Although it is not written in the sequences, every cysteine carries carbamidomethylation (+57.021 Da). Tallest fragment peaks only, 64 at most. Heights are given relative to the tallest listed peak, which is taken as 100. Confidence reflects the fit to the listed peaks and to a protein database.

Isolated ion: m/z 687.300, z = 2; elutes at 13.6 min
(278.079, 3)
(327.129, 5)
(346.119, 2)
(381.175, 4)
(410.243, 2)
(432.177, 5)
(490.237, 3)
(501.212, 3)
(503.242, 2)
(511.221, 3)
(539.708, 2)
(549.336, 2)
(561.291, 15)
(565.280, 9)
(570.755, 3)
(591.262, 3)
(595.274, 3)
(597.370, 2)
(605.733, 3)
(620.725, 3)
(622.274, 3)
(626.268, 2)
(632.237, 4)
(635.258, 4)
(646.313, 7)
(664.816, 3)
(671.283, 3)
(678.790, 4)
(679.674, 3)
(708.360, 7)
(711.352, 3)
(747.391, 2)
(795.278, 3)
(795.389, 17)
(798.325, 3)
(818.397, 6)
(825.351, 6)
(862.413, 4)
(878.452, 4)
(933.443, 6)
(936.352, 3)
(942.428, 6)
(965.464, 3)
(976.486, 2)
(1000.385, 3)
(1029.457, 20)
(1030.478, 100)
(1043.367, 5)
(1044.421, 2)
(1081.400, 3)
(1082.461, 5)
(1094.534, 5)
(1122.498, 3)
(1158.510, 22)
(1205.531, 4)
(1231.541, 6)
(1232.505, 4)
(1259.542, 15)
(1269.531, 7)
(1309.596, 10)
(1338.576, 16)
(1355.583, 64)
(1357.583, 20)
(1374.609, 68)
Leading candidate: NTESM(+15.99)SFADVEK [secure, 99%]
Intensity explained: 22%; Cleavages seen: 7 of 11; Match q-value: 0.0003; Order not fixed by the main ion series: A8-K12
Explained peaks:
1158.510	y10
1029.457	y9
795.389	y7
1259.542	y11
561.291	y5
708.360	y6
942.428	y8
327.129	b3-H2O
432.177	b4
678.790	parent-NH3(2+)
570.755	y10-H2O(2+)
1081.400	b10-NH3
965.464	y9-CH4SO

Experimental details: This one is from Phytophthora nicotianae. Sample details: material: zoospore flagella membrane fraction; time: zoospore stage; medium: V8 liquid medium, then 2% water agar for 7 days, zoospores released in water; extract: membrane-enriched (Mem-PER), SDS-PAGE gel band in-gel tryptic digest. Cleavage enzyme: trypsin. Instrument | timsTOF Pro.